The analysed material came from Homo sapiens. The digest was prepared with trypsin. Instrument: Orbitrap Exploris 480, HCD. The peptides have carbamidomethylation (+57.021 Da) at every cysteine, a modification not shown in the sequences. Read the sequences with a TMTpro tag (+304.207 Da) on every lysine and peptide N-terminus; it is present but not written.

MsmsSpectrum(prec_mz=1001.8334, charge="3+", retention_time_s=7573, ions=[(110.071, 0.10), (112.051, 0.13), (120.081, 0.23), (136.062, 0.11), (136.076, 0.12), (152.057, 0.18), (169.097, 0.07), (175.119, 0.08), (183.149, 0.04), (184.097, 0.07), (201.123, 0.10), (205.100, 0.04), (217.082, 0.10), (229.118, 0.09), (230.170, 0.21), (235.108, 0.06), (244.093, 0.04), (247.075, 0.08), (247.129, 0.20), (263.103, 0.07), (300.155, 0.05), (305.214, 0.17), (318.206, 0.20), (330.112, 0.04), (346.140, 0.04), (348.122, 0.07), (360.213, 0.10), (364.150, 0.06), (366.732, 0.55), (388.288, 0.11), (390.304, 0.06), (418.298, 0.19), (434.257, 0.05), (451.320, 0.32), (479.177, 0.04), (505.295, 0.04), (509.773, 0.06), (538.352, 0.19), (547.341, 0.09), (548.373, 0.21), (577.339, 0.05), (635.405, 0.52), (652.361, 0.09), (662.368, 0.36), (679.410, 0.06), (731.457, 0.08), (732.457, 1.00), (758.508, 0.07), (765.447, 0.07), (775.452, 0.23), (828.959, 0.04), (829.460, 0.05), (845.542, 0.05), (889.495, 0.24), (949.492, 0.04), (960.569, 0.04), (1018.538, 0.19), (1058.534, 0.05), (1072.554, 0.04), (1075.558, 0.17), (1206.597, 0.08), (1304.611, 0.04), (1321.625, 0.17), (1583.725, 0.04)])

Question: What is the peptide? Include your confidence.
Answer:
1. IEDLNEGMDFDTMDIDLPPSK (0.99)

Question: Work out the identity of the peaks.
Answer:
y4	732.457
y4^2	366.732
y3	635.405
b3	662.368
y1	451.320
b5	889.495
b4	775.452
imm(F)	120.081
y3^2	318.206
y2	538.352
b6	1018.538
b1	418.298
b9	1321.625
b7	1075.558
tag ion	305.214
int. DL-CO	201.123
int. DT	217.082
b2	547.341
int. DL	229.118
int. MD	247.075
b8	1206.597
int. DTM	348.122
int. DF	263.103
int. FDT	364.150
int. DF-CO	235.108
a1	390.304
y5	845.542
b7-NH3	1058.534
int. DFDT	479.177
b11	1583.725
int. DTM-H2O	330.112
y6	960.569
int. NE	244.093
b9-NH3	1304.611
int. FDT-H2O	346.140

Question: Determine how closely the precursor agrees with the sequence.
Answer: We calculate m/z 1001.8323, so the error is +1.1 ppm.